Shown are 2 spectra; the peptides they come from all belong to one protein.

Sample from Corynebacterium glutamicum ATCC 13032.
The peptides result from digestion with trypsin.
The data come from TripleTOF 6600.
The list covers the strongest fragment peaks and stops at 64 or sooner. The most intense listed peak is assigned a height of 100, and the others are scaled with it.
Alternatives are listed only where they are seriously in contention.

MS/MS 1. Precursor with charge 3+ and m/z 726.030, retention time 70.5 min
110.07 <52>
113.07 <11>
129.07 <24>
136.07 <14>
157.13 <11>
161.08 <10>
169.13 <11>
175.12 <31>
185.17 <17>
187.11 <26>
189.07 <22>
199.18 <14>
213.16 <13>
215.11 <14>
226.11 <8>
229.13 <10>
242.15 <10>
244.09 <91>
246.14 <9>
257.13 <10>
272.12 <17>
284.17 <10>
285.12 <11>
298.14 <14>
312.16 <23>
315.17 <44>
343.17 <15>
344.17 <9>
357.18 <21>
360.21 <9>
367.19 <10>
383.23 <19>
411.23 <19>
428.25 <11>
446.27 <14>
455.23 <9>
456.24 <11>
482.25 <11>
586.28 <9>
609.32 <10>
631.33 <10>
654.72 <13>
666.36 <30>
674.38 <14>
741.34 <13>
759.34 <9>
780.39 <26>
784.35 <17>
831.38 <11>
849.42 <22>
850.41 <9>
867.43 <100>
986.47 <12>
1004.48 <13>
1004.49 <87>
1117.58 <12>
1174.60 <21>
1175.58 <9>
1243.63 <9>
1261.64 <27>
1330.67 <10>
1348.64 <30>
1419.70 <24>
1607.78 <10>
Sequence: AGDVLIGMASSGLHSNGYSLAR [confident]
Peaks accounted for: y1 at 175.12 | y4 at 446.27 | y6 at 666.36 | y7 at 780.39 | y8 at 867.43 | y9 at 1004.49 | y10 at 1117.58 | y11 at 1174.60 | y12 at 1261.64 | y12^2 at 631.33 | y13 at 1348.64 | y14 at 1419.70 | y16 at 1607.78 | b2 at 129.07 | b3 at 244.09 | b5 at 456.24 | y2-NH3 at 229.13 | y8-H2O at 849.42 | y8-NH3 at 850.41 | y9-H2O at 986.47 | y12-H2O at 1243.63 | y13-H2O at 1330.67 | a5 at 428.25 | int GM-CO at 161.08 | int GM at 189.07 | int GDV at 272.12 | imm(H) at 110.07 | imm(Y) at 136.07

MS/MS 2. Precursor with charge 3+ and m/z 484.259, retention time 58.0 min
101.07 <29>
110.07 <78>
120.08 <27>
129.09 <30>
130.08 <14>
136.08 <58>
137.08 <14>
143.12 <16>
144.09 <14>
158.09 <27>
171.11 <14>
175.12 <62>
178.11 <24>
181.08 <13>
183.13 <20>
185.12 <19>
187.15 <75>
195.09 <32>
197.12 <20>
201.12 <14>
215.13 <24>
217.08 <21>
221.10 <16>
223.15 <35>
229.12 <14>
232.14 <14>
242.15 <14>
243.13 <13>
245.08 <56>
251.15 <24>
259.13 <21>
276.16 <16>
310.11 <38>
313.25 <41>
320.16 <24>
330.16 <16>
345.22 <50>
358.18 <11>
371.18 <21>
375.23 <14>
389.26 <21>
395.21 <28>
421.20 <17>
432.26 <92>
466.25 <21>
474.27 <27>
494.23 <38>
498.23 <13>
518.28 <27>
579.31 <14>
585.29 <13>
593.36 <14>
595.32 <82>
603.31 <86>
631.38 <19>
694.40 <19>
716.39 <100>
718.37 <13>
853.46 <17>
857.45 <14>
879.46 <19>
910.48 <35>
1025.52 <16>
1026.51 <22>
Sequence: AGLALDGHIEELGR [confident]
Peaks accounted for: y1 at 175.12 | y2 at 232.14 | y3 at 345.22 | y4 at 474.27 | y5 at 603.31 | y6 at 716.39 | y7 at 853.46 | y8 at 910.48 | y9 at 1025.52 | b3 at 242.15 | y1-NH3 at 158.09 | y4-NH3^2 at 229.12 | a2 at 101.07 | int DGH at 310.11 | imm(H) at 110.07

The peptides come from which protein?
Phosphoribosylformylglycinamidine cyclo-ligase (purM, Q8NMJ0).

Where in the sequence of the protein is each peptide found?
AGDVLIGMASSGLHSNGYSLAR (181-202), AGLALDGHIEELGR (209-222).

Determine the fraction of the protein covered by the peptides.
The protein has 358 residues and they cover 36 of them (10%).